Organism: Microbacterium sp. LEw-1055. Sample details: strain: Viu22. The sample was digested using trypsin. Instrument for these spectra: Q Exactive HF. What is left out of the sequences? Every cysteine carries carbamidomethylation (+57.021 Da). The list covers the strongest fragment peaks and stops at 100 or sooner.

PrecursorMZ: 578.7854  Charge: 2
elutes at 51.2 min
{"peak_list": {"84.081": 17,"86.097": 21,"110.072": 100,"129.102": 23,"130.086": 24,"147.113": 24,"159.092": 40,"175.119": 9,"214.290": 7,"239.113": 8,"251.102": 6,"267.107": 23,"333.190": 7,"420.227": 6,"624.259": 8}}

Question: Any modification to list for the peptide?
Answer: The answer is no.

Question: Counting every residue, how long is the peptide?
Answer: Length: 9 residues.

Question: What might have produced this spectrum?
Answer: HEEVELSWK (confidence 99%)

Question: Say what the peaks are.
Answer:
m/z 84.081: immonium K-NH3
m/z 86.097: immonium L/I
m/z 110.072: immonium H
m/z 129.102: y1-H2O+
m/z 130.086: y1-NH3+
m/z 147.113: y1+
m/z 159.092: immonium W
m/z 239.113: a2+
m/z 267.107: b2+
m/z 333.190: y2+
m/z 420.227: y3+
m/z 624.259: b5+

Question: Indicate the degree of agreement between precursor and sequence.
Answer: The deviation from the calculated m/z of 578.7853 is +0.2 ppm.

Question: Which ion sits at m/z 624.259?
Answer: At m/z 624.259: b5+, corresponding to the first 5 residues (HEEVE), charge 1+.

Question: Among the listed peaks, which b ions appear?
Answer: b2 and b5.

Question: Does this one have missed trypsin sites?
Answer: It has none.